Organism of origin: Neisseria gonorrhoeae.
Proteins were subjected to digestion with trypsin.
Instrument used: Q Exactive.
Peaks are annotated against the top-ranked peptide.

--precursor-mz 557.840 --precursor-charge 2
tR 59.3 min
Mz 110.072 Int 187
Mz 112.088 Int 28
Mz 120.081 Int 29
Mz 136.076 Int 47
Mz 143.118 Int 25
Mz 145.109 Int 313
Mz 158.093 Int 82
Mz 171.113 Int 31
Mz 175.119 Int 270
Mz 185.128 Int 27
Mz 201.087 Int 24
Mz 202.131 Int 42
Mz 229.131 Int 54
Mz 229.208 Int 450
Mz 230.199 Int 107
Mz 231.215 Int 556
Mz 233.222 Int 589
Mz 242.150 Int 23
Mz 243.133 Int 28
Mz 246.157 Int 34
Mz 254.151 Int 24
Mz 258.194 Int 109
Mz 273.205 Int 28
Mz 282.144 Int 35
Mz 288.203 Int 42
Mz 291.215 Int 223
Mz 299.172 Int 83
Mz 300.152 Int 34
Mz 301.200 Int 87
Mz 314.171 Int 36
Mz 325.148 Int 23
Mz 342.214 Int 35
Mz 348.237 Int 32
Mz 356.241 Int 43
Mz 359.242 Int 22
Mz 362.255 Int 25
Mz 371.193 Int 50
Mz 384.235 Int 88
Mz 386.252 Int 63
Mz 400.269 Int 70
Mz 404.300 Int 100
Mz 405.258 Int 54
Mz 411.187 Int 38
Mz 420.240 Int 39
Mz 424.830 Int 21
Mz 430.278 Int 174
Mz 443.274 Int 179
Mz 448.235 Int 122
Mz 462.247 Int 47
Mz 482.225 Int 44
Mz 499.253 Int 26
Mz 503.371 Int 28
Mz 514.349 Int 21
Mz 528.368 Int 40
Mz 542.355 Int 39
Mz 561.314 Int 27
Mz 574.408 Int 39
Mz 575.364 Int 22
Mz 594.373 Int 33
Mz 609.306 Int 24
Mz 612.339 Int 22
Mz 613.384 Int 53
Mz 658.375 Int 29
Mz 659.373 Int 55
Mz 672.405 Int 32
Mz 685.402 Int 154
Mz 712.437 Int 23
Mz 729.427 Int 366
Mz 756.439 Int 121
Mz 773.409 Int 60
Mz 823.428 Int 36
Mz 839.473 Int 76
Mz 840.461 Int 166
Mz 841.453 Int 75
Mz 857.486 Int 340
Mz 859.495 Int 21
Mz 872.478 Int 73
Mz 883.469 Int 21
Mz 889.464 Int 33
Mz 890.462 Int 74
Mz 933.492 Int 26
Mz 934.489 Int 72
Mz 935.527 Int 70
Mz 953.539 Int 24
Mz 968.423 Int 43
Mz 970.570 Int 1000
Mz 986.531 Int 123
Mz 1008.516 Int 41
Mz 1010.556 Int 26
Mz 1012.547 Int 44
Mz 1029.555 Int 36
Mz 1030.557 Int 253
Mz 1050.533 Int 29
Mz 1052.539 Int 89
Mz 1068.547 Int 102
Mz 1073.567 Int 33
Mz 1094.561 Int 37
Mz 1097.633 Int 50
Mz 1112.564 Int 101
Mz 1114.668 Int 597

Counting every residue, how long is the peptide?
It has 9 residues.

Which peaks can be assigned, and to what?
y(1) +R = 175.12, y(2) +A = 246.16, y(3) +L = 359.24, y(4) +A = 430.28, y(6) +IE = 672.41, y(7) +G = 729.43, y(8) +Q = 857.49, b(1) +[+144.1021]-L = 258.19, b(2) +Q = 386.25, b(3) +G = 443.27, b(5) +IE = 685.40, b(6) +A = 756.44, y(1)-NH3 = 158.09, y(2)-NH3 = 229.13, y(3)-NH3 = 342.21, y(8)-H2O = 839.47, y(8)-NH3 = 840.46, y(8)-H2O++ = 420.24, a(1) = 230.20, precursor = 1114.67, internal-QGI = 299.17, internal-IEA = 314.17, internal-GIEA = 371.19, R-NH3 immonium = 112.09, tag ion = 145.11

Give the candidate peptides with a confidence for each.
[+144.1021]-LQGIEALAR
ID confidence: high, 99%